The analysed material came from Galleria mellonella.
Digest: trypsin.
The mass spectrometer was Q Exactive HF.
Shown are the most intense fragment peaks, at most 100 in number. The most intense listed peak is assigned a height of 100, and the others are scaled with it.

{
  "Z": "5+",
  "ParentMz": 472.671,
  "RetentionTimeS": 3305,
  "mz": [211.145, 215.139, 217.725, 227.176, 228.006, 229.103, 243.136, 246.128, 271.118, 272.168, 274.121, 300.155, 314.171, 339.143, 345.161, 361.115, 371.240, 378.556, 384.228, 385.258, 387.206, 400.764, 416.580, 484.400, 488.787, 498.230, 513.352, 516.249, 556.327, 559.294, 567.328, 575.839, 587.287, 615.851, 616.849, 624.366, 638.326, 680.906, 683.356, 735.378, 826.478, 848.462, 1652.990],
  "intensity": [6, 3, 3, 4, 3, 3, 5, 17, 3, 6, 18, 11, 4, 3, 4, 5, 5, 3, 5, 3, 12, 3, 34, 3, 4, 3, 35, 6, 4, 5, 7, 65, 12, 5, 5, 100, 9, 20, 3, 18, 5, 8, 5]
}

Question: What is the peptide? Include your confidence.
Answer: C[Carbamidomethyl]LIEALDAILPPARPTDKPLR
Confidence: 0.99

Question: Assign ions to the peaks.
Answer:
| m/z | ion |
|---|---|
| 624.37 | y11^2+ |
| 575.84 | y10^2+ |
| 513.35 | y4 |
| 416.58 | y11^3+ |
| 680.91 | y12^2+ |
| 274.12 | b2 |
| 246.13 | a2 |
| 587.29 | b5 |
| 387.21 | b3 |
| 300.16 | int(ALD) |
| 638.33 | int(PARPTD) |
| 567.33 | y10-NH3^2+ |
| 516.25 | b4 |
| 211.15 | int(LP) |
| 559.29 | a5 |
| 826.48 | y7 |
| 615.85 | y11-NH3^2+ |
| 384.23 | y10^3+ |
| 243.14 | int(IE) |
| 314.17 | int(IEA) |
| 227.18 | int(LI) |
| 215.14 | int(IE-CO) |
| 385.26 | y3 |

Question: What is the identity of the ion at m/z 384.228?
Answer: m/z 384.228 is y10^3+: the last 10 residues (PARPTDKPLR), charge 3+.

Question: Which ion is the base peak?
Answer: m/z 624.366 is identified as y11^2+, representing the last 11 residues (PPARPTDKPLR), charge 2+.

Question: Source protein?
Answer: Elongation factor 1-alpha (LOC113518486, A0A6J1WTP5), residues 227 to 247 (shared; other genes: 2).

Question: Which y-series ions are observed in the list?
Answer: y3, y4, y7, y10, y11 and y12.